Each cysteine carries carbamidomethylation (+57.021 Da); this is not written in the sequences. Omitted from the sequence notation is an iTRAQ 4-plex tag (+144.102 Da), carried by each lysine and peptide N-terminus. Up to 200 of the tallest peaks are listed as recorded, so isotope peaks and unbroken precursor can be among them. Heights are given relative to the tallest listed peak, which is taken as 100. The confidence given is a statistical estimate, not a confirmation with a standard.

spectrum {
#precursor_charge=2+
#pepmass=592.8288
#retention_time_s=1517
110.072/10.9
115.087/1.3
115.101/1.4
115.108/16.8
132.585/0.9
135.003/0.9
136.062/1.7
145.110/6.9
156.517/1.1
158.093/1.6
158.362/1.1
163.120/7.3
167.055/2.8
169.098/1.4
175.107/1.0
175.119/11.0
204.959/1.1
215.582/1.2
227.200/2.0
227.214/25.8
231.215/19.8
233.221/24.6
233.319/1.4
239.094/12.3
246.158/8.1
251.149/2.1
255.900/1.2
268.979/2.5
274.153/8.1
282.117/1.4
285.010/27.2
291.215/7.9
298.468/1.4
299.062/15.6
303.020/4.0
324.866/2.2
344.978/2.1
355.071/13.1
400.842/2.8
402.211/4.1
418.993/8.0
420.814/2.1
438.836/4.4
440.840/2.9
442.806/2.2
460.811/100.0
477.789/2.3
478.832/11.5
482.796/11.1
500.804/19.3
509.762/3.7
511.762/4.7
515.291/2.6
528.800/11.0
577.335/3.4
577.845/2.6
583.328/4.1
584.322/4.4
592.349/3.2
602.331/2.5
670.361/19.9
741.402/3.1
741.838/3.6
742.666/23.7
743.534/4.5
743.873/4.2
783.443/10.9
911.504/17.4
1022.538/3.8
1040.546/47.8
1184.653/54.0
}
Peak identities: 175.12: y1 | 246.16: y2 | 583.33: y5 | 670.36: y6 | 783.44: y7 | 911.50: y8 | 274.15: b1 | 402.21: b2 | 515.29: b3 | 602.33: b4 | 158.09: y1-NH3 | 584.32: parent-NH3++ | 1184.65: parent | 110.07: imm(H) | 145.11: intact tag | 115.10: reporter ion | 115.11: reporter ion
Best match: EQISSHLAR
How sure: 99%
Modified residues: only the fixed ones
Calculated monoisotopic mass: 1183.6431 Da
Precursor mass error: -0.1 ppm
Backbone bonds with an ion: 6 of 8

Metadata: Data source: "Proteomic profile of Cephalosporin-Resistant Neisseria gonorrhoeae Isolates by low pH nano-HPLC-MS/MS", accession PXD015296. The biological material was derived from Neisseria gonorrhoeae. The study compares the whole-cell proteomes of three extended-spectrum cephalosporin-resistant Neisseria gonorrhoeae clinical isolates with the susceptible reference strain ATCC 49226 to explore resistance mechanisms. All four strains were labelled with iTRAQ 4plex, mixed, and fractionated by high-pH reversed-phase chromatography before low-pH nano-LC-MS/MS. Recorded for this sample: material: cells; medium: GC agar; time: 20 h growth; extract: whole-cell lysate, tryptic peptides; itraq channels: reference strain ATCC 49226 (114) and three cephalosporin-resistant clinical isolates (115, 116, 117). Cleavage enzyme: trypsin. Recorded on Q Exactive.